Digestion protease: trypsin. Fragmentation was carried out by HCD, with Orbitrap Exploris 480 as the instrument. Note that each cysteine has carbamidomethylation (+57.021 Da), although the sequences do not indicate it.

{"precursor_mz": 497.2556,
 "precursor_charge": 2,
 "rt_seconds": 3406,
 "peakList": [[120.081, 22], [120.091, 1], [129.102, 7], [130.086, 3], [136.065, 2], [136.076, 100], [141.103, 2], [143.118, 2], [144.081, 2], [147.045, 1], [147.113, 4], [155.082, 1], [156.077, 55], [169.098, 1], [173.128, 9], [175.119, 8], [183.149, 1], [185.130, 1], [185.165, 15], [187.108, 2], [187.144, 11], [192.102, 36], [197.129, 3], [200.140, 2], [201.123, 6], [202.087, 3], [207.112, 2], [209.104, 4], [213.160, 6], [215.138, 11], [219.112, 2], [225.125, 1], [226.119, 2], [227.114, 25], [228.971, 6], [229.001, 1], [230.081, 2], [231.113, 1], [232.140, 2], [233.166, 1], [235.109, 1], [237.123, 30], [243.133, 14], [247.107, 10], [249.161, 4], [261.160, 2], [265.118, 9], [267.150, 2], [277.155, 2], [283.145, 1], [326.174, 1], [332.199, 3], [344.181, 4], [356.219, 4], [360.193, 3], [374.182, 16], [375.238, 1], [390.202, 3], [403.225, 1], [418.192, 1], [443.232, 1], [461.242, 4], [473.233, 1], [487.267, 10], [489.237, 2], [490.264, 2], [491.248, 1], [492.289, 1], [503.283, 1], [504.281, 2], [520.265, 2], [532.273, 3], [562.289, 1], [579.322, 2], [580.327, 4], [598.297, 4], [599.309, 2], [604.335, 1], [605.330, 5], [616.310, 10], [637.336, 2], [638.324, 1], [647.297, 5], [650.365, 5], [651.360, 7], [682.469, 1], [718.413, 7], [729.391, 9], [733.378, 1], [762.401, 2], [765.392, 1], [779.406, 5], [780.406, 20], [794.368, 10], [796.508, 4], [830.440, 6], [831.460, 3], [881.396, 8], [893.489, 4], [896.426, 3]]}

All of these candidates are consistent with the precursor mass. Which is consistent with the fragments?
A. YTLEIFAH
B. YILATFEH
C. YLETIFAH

Answer: A
Count of matched b and y ions: 8 for A, 3 for B and 6 for C.

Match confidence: confident
Fragment matches: 120.08 F immonium, 136.08 Y immonium, 156.08 y1, 187.14 internal TL-CO, 197.13 internal TL-H2O, 209.10 y2-H2O, 215.14 internal TL, 219.11 internal FA, 225.13 internal LE-H2O, 227.11 y2, 233.17 internal IF-CO, 237.12 a2, 243.13 internal LE, 247.11 b2-H2O, 261.16 internal IF, 265.12 b2, 332.20 internal IFA, 344.18 internal TLE, 356.22 internal LEI, 360.19 b3-H2O, 374.18 y3, 390.20 internal EIF, 461.24 internal EIFA, 487.27 y4, 489.24 b4-H2O, 503.28 internal LEIF, 598.30 y5-H2O, 616.31 y5, 729.39 y6, 830.44 y7